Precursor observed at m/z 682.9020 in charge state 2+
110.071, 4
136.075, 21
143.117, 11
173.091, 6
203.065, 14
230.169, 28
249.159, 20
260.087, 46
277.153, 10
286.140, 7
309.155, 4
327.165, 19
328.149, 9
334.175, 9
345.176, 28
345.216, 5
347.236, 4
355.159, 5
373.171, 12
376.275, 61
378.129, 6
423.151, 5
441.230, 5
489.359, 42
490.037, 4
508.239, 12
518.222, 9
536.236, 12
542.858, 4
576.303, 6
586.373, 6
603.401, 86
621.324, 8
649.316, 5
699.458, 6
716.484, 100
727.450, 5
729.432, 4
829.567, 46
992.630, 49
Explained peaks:
376.275,y1 +K[TMT6plex]
489.359,y2 +L
603.401,y3 +N
716.484,y4 +I
829.567,y5 +I
992.630,y6 +Y
203.065,b2 +SD
260.087,b3 +G
373.171,b4 +I
536.236,b5 +Y
649.316,b6 +I
586.373,y3-17
699.458,y4-17
355.159,b4-18
518.222,b5-18
345.176,a4
508.239,a5
621.324,a6
249.159,internal IY-28
277.153,internal IY
286.140,internal DGI
334.175,internal GIY
136.075,immonium Y
230.169,tag ion
Candidate sequences:
- SDGIYIINLK[TMT6plex], 99%
Modified residues: a TMT 6/10/11-plex tag on K10 | Mass error: -1.4 ppm | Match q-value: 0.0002 | Source protein: Small ribosomal subunit protein uS2 (RPSA, A0ABI7WWY9) | Residues: 43-52 | Stretches of unproven order: S1-D2

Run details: The sample was prepared from Felis catus. The peptides come from proteins digested with trypsin. For these measurements the instrument was Orbitrap Fusion Lumos.